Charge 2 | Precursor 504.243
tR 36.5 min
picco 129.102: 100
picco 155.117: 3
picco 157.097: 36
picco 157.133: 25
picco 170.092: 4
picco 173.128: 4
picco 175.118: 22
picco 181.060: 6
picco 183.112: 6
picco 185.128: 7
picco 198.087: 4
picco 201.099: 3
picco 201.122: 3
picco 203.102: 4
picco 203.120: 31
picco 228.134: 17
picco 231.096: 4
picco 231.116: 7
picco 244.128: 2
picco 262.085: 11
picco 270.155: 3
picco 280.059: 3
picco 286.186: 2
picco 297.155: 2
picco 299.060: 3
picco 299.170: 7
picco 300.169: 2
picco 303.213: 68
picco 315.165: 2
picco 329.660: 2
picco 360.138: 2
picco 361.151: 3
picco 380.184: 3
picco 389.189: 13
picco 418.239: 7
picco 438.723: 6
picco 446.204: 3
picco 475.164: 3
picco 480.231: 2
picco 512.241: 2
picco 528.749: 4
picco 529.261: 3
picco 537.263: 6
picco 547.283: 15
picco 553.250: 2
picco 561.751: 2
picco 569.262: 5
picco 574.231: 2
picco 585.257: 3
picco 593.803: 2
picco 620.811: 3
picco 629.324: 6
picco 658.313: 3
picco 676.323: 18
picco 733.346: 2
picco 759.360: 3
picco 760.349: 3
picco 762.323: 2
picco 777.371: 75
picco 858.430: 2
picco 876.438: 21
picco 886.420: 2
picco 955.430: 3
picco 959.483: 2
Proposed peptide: MVTEEDKR (almost certain)
Modifications: none
Bond coverage: 7 of 7
Species: Homo sapiens
Precursor neutral mass: 1006.471 Da
Order not fixed by the main ion series: none
Labelled peaks:
picco 129.102: 100 = ?
picco 155.117: 3 = ?
picco 157.097: 36 = ?
picco 157.133: 25 = ?
picco 170.092: 4 = ?
picco 173.128: 4 = internal-VT-CO
picco 175.118: 22 = y1+
picco 181.060: 6 = ?
picco 183.112: 6 = internal-VT-H2O
picco 185.128: 7 = ?
picco 198.087: 4 = ?
picco 201.099: 3 = ?
picco 201.122: 3 = internal-VT
picco 203.102: 4 = internal-TE-CO
picco 203.120: 31 = a2+
picco 228.134: 17 = ?
picco 231.096: 4 = internal-TE
picco 231.116: 7 = b2+
picco 244.128: 2 = internal-DK
picco 262.085: 11 = ?
picco 270.155: 3 = ?
picco 280.059: 3 = ?
picco 286.186: 2 = y2-NH3+
picco 297.155: 2 = ?
picco 299.060: 3 = ?
picco 299.170: 7 = ?
picco 300.169: 2 = ?
picco 303.213: 68 = y2+
picco 315.165: 2 = ?
picco 329.660: 2 = y5-H2O++
picco 360.138: 2 = internal-TEE
picco 361.151: 3 = ?
picco 380.184: 3 = y6-H2O++
picco 389.189: 13 = y6++
picco 418.239: 7 = y3+
picco 438.723: 6 = y7++
picco 446.204: 3 = ?
picco 475.164: 3 = internal-TEED
picco 480.231: 2 = ?
picco 512.241: 2 = ?
picco 528.749: 4 = ?
picco 529.261: 3 = ?
picco 537.263: 6 = ?
picco 547.283: 15 = y4+
picco 553.250: 2 = ?
picco 561.751: 2 = ?
picco 569.262: 5 = ?
picco 574.231: 2 = ?
picco 585.257: 3 = ?
picco 593.803: 2 = ?
picco 620.811: 3 = ?
picco 629.324: 6 = ?
picco 658.313: 3 = y5-H2O+
picco 676.323: 18 = y5+
picco 733.346: 2 = ?
picco 759.360: 3 = y6-H2O+
picco 760.349: 3 = y6-NH3+
picco 762.323: 2 = ?
picco 777.371: 75 = y6+
picco 858.430: 2 = y7-H2O+
picco 876.438: 21 = y7+
picco 886.420: 2 = ?
picco 955.430: 3 = ?
picco 959.483: 2 = ?

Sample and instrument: The biological material was derived from Homo sapiens. MS2 fragmentation method: HCD.